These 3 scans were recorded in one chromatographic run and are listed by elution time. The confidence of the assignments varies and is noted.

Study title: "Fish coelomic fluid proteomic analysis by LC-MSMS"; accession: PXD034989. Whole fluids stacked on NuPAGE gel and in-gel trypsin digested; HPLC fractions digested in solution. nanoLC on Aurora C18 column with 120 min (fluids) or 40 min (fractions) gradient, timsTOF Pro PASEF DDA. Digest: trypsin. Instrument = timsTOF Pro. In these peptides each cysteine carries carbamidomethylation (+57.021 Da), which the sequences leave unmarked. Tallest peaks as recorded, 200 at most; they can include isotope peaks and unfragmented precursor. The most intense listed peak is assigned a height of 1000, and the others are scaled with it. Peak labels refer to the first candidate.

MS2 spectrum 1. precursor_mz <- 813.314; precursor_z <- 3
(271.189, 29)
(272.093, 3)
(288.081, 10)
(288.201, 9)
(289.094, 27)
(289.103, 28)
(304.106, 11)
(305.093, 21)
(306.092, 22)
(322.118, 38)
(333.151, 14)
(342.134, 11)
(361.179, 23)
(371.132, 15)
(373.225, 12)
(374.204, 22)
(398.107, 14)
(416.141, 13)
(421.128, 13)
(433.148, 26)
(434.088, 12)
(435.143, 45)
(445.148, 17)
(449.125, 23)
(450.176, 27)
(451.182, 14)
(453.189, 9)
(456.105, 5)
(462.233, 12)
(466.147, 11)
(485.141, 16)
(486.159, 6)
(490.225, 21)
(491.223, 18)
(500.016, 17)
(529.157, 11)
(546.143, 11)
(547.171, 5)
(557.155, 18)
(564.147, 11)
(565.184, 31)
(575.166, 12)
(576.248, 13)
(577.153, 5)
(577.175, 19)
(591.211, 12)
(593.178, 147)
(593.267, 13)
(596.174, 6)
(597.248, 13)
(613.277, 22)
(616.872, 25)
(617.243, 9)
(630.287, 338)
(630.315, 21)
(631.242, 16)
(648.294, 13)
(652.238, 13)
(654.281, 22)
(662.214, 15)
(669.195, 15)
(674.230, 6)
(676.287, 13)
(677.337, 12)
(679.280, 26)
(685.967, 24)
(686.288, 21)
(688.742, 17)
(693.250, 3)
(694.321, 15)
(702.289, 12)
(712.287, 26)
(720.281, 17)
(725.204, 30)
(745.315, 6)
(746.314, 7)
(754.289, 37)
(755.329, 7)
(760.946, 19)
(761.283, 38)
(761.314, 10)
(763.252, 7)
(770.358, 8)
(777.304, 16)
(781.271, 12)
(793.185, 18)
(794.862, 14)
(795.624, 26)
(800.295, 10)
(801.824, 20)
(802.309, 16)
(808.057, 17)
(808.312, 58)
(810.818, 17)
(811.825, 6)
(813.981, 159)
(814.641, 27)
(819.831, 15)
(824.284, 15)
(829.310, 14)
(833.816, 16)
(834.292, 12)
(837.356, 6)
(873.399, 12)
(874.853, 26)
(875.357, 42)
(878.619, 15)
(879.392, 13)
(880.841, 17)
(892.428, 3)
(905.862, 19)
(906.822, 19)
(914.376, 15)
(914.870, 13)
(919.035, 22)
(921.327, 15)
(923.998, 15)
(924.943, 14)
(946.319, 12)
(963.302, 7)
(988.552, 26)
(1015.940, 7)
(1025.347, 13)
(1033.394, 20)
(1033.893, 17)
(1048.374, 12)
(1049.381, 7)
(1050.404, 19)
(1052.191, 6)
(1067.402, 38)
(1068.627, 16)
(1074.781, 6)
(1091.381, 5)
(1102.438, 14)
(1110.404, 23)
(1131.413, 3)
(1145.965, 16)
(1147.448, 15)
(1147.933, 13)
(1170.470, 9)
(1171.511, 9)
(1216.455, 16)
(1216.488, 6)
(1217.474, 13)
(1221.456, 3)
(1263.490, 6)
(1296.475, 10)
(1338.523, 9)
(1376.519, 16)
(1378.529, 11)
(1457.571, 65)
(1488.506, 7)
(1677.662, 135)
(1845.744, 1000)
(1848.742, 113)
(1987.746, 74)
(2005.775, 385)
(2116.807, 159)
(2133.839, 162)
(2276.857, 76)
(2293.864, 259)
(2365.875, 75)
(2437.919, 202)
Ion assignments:
ion	m/z
internal-CQ	289.094
b3	305.093
b4	433.148
internal-CQC	449.125
internal-YTGE	451.182
internal-PAGYT	490.225
a5	565.184
b5-H2O	575.166
b5	593.178
y5	630.287
y12-H2O²⁺	720.281
y6	745.315
y13-H2O²⁺	801.824
y13-NH3²⁺	802.309
y13²⁺	810.818
y15²⁺	874.853
y15²⁺+i	875.357
y16-H2O²⁺	914.376
y16-H2O²⁺+i	914.870
y8	1033.394
y18²⁺	1067.402
y19²⁺	1147.448
y9	1170.470
y11-H2O	1338.523
y12	1457.571
y14	1677.662
y16	1845.744
y17-H2O	1987.746
y17	2005.775
y18-NH3	2116.807
y18	2133.839
y19-NH3	2276.857
y19	2293.864
precursor	2437.919
Rank 1: GSCQCPAGYTGEHCQDPCPEK, probability 0.99
Elemental formula: C96H144N30O37S4; Bond coverage: 12 of 20; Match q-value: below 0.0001

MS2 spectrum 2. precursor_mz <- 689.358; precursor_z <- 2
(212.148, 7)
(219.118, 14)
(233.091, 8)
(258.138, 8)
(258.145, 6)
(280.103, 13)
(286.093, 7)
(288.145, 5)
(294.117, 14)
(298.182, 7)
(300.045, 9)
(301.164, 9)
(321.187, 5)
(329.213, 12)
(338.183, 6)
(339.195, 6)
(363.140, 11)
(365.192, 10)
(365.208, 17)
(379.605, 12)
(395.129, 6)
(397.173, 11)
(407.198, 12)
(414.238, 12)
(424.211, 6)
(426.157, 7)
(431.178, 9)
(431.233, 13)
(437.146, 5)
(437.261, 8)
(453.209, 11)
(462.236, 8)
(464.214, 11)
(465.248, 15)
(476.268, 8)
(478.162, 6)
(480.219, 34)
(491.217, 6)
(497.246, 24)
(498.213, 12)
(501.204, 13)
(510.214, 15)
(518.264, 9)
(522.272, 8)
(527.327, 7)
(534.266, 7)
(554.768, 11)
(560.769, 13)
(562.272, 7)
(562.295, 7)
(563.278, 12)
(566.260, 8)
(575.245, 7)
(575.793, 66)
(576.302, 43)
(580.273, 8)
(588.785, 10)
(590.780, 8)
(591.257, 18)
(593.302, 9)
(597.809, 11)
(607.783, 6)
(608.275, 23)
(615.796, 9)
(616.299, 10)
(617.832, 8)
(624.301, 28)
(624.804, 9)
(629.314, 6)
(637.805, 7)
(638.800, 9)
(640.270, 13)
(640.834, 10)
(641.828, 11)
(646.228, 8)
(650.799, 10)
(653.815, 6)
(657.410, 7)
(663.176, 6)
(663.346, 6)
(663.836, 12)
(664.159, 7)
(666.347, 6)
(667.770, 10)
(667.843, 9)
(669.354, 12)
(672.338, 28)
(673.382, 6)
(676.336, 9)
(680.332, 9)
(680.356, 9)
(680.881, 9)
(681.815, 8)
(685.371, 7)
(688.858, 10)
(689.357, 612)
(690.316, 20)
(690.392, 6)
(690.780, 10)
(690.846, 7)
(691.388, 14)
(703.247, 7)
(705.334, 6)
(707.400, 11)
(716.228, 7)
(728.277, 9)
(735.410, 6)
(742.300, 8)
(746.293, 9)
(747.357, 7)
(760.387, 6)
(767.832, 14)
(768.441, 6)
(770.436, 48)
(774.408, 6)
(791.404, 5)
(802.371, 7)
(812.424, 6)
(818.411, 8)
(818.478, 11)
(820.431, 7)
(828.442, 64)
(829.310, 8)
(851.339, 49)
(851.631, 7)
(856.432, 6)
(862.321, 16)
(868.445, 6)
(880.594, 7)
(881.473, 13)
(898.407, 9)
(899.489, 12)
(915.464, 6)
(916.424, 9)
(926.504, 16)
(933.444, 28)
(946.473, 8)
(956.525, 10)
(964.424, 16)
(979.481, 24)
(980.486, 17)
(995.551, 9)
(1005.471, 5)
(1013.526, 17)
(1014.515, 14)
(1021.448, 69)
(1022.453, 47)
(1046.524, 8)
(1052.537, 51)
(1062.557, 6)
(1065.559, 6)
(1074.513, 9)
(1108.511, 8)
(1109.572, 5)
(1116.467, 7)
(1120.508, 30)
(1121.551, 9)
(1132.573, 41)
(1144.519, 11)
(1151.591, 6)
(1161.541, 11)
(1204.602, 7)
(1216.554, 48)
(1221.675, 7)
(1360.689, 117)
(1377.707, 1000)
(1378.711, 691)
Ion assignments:
ion	m/z
b3	365.192
b4	480.219
y10²⁺	575.793
b5-NH3	591.257
b11-NH3²⁺	607.783
b5	608.275
b11²⁺	616.299
y11-NH3²⁺	624.301
y11-NH3²⁺+i	624.804
y6	673.382
precursor-H2O²⁺	680.356
precursor²⁺	689.357
b6	705.334
y7	770.436
b7	818.411
y8-NH3	881.473
b8-NH3	916.424
b8	933.444
y9	1013.526
b9	1046.524
y10-H2O	1132.573
precursor	1377.707
precursor+i	1378.711
Rank 1: LNHDQPIDLNAK, probability 0.90
Elemental formula: C59H96N18O20; Bond coverage: 9 of 11; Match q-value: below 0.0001

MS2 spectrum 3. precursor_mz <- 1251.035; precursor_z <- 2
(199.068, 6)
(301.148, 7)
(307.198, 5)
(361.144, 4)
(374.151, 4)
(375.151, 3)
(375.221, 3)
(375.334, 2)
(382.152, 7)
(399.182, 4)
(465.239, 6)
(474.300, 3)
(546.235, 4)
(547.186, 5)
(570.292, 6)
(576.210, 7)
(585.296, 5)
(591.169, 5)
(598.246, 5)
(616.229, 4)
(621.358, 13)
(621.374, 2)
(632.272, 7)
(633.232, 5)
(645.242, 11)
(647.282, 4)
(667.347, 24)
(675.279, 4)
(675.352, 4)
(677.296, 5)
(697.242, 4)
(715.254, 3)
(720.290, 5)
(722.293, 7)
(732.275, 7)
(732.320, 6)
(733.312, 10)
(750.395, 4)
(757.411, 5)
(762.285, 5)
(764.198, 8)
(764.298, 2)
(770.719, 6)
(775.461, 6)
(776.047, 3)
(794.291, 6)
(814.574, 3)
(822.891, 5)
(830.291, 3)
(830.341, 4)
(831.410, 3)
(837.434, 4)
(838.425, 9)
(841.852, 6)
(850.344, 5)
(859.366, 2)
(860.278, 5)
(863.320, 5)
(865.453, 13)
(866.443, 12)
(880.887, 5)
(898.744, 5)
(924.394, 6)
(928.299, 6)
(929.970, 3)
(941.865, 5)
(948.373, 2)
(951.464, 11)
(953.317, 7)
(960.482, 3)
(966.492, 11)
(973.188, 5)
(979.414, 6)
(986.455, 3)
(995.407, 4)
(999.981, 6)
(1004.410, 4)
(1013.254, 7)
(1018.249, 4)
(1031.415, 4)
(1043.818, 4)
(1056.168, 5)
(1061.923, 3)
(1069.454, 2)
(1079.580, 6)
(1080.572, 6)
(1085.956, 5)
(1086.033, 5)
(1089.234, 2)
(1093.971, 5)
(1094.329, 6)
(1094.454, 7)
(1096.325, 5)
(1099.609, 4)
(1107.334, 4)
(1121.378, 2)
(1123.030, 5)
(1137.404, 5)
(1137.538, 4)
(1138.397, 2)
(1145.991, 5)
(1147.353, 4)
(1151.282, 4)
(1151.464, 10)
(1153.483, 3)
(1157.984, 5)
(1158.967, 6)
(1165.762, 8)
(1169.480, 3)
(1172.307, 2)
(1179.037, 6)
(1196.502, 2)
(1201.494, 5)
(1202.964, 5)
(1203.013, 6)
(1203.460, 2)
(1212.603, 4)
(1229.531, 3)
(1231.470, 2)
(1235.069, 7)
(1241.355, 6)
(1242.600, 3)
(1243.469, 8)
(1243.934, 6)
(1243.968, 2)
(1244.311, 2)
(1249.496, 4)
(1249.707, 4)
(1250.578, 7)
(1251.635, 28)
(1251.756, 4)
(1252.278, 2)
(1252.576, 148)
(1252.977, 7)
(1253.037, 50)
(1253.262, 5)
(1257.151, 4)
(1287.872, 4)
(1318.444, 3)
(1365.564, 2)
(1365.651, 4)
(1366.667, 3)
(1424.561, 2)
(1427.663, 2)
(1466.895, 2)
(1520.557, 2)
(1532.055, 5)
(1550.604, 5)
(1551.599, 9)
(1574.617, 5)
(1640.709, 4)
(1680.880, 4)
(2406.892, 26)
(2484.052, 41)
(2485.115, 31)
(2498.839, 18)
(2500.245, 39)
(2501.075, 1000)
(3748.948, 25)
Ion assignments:
ion	m/z
y3	375.221
b4-H2O	399.182
y4	474.300
b5	546.235
y5	621.358
b6	675.279
y6	750.395
y7	837.434
y8	951.464
y9	1137.538
y19²⁺	1157.984
y20²⁺	1201.494
b11-H2O	1231.470
y11	1365.651
b13	1550.604
b13+i	1551.599
precursor	2501.075
Rank 1: VSETEEGDECLDWNSEFVLDK, probability 0.60